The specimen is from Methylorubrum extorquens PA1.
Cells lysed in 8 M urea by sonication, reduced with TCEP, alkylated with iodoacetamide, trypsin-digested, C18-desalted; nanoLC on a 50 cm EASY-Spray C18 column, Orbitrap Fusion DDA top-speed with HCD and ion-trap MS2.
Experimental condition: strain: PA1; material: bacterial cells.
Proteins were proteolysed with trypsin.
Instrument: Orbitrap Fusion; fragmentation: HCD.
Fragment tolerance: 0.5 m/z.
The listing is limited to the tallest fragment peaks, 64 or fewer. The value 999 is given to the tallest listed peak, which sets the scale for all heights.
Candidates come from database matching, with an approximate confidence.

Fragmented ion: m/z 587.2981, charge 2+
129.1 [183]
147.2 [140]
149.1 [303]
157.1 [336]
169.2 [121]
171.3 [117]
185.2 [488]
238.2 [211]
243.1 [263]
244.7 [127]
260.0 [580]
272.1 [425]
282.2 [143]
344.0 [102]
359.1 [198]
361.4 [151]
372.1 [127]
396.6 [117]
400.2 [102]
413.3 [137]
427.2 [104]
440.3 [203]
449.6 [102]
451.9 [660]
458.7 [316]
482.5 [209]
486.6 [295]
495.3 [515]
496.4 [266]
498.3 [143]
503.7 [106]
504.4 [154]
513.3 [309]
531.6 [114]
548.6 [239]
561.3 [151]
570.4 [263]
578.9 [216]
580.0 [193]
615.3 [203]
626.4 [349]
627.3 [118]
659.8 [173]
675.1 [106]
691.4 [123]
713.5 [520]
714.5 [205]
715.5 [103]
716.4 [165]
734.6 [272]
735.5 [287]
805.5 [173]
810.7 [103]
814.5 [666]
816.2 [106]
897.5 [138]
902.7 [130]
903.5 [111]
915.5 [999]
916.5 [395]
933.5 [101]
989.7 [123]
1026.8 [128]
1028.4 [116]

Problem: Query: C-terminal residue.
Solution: Lysine (K).

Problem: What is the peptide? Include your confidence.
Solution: LASPAWNETGK [very high]

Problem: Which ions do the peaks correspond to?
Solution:
* 129.1 = y1-H2O
* 147.2 = y1
* 157.1 = a2
* 185.2 = b2
* 272.1 = b3
* 440.3 = b5
* 451.9 = y8^2
* 495.3 = y9^2
* 626.4 = b6
* 627.3 = b6 iso1
* 734.6 = y6
* 805.5 = y7
* 902.7 = y8
* 989.7 = y9

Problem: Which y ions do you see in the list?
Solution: y1, y6, y7, y8 and y9.

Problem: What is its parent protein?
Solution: SDR family NAD(P)-dependent oxidoreductase (KEC54_22170, A0AAX3WQI0), residues 221 to 231; it is shared, with other genes numbering 2.

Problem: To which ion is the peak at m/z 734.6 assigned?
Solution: The ion observed at m/z 734.6 is y6. It represents the last 6 residues (WNETGK), charge 1+.

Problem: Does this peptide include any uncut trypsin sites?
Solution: Zero.